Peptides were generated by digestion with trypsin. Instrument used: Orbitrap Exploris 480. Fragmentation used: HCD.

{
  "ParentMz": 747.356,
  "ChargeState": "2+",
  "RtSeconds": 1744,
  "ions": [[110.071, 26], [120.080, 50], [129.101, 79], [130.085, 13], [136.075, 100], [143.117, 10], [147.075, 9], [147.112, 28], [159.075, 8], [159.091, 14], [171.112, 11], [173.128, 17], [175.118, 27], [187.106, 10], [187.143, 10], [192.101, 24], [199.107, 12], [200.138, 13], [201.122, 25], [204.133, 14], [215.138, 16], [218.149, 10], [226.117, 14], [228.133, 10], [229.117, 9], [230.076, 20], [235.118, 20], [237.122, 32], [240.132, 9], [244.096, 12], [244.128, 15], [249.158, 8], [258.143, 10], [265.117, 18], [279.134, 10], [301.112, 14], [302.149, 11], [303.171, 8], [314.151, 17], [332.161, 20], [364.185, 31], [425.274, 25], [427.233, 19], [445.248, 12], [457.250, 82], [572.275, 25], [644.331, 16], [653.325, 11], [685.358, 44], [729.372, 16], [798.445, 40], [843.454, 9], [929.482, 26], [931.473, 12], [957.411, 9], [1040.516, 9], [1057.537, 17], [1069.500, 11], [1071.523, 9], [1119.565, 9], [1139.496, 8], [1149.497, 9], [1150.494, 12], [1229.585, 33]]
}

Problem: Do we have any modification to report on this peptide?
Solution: Negative.

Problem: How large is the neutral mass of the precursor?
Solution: 1492.697 Da; that is (m/z − 1.00728) times 2.

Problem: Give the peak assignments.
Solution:
| m/z | ion |
|---|---|
| 136.075 | Y immonium |
| 175.118 | y1 |
| 237.122 | a2 |
| 265.117 | b2 |
| 301.112 | internal GDQ |
| 457.250 | y4 |
| 572.275 | y5 |
| 685.358 | y6 |
| 798.445 | y7 |
| 929.482 | y8 |
| 1040.516 | y9-NH3 |
| 1057.537 | y9 |
| 1229.585 | y11 |

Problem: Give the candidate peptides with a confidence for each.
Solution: YTGDQMILDGPQR
Estimated probability: 0.99

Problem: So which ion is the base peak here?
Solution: The ion Y immonium gives the peak at m/z 136.075; it corresponds to the immonium ion of tyrosine.

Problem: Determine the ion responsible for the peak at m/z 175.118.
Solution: The peak at m/z 175.118 belongs to y1, i.e. the last residue (R), charge 1+.

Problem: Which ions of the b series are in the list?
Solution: b2.

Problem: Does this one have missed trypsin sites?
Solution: Count: 0.